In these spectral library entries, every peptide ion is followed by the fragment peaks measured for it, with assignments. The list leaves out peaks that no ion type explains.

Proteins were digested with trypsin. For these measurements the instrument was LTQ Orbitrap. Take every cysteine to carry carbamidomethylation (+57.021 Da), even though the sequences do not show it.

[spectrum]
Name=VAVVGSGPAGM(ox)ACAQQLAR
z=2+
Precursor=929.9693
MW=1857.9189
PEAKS
143.116[25] (a2)
171.113[100] (b2)
175.118[43] (y1)
246.155[31] (y2)
270.182[75] (b3)
441.249[73] (int(AQQL))
645.318[65] (y12++)
686.389[34] (y6)
846.441[78] (y7)
917.466[83] (y8)
1057.520[87] (y10-CH4SO)
1121.541[82] (y10)
1282.637[71] (y13-CH4SO)
1289.611[61] (y12)
Estimated probability: 99%